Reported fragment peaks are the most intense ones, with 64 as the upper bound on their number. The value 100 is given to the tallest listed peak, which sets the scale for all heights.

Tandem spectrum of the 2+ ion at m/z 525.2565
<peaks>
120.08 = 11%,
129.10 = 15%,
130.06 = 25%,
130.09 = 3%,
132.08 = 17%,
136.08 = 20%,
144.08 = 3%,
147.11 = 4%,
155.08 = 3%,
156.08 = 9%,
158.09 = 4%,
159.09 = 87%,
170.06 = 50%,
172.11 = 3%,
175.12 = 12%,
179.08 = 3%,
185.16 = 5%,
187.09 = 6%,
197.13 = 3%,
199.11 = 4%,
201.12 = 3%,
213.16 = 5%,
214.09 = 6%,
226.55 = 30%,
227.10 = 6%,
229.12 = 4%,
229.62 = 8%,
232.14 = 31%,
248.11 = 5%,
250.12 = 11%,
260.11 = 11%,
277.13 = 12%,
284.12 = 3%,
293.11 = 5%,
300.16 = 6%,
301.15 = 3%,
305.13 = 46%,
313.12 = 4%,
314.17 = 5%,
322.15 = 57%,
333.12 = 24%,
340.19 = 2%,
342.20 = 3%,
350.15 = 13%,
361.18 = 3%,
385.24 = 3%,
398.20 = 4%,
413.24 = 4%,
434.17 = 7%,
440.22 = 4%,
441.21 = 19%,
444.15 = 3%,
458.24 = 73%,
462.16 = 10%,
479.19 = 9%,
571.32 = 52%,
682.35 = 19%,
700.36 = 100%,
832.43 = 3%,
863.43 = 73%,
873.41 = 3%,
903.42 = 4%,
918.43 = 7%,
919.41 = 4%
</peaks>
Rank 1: WYELPEGR
Posterior probability: 0.99
Lower-ranked matches: nothing close
Formula: C49H68N12O14
Calculated mass: 1048.4978 Da
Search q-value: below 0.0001
Precursor neutral mass: 1048.498 Da
Fragment ions: 136.08 is immonium Y, 158.09 is y1-NH3, 159.09 is immonium W, 175.12 is y1, 199.11 is PE-CO internal, 227.10 is PE internal, 229.62 is y4++, 232.14 is y2, 284.12 is PEG internal, 293.11 is YE internal, 322.15 is a2, 340.19 is ELP internal, 350.15 is b2, 361.18 is y3, 440.22 is y4-H2O, 441.21 is y4-NH3, 458.24 is y4, 479.19 is b3, 571.32 is y5, 682.35 is y6-H2O, 700.36 is y6, 863.43 is y7

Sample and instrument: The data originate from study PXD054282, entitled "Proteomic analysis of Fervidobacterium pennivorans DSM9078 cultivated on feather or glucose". The origin of the sample is Fervidobacterium pennivorans DSM 9078. Sample details: strain: DSM 9078; genome: CP003260. The sample was digested using trypsin. Instrument = Orbitrap Exploris 480.